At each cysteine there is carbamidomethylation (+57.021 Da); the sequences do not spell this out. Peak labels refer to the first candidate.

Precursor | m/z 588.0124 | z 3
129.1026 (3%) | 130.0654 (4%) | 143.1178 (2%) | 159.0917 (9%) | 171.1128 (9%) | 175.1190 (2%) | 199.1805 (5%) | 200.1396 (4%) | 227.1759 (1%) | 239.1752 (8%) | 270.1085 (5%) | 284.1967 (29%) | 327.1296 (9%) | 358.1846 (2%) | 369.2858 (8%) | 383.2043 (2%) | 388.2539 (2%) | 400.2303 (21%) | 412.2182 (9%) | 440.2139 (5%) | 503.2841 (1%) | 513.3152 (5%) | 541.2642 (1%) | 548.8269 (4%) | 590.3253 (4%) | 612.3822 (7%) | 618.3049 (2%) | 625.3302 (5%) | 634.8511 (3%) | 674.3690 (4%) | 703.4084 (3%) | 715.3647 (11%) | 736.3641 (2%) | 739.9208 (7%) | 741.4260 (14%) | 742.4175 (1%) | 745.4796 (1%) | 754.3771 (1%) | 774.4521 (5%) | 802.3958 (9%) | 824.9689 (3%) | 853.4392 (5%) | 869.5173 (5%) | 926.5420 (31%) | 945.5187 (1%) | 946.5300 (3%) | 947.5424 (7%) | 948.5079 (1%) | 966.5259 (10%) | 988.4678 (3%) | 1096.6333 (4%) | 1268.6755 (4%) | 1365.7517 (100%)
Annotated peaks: 175.1190 = y(1), 400.2303 = y(4), 513.3152 = y(5), 612.3822 = y(6), 741.4260 = y(7), 869.5173 = y(8), 926.5420 = y(9), 548.8269 = y(11)^2, 634.8511 = y(13)^2, 1365.7517 = y(14), 739.9208 = y(15)^2, 824.9689 = y(17)^2, 171.1128 = b(2), 284.1967 = b(3), 383.2043 = y(4)-NH3, 674.3690 = y(14)-H2O^2, 143.1178 = a(2), 199.1805 = int(LI-CO), 227.1759 = int(LI), 270.1085 = int(PGD), 327.1296 = int(PGDG), 440.2139 = int(PGDGI)
First choice: IGLIPGDGIGKEVIPAGR, near certain
Calculated mass: 1761.0149 Da
Precursor mass error: +0.3 ppm
Matched intensity: 68%
Protein match: homoisocitrate dehydrogenase (SMACR_00496, A0A8S9A0K1)
Taxon: Sordaria macrospora
Probably co-isolated: NKVTFIAWSPDDAGIK (3+), giving 388.2539 = y(4), 503.2841 = y(5), 590.3253 = b(5), 618.3049 = y(6), 703.4084 = b(6), 715.3647 = y(7), 774.4521 = b(7), 802.3958 = y(8), 988.4678 = y(9)

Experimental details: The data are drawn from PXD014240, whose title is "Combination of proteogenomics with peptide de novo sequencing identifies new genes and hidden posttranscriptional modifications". Sample species: Sordaria macrospora. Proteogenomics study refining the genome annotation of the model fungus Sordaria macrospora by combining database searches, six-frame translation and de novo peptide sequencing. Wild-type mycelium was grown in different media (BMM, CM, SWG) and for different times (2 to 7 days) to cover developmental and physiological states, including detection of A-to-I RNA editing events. Conditions of this sample: strain: R19027 (wild type); genotype: wild type; genome: PRJNA391581; material: mycelium; time: 7 days; medium: BMM liquid medium; method: trypsin digestion, pH 8. Enzymatic digestion was performed using trypsin.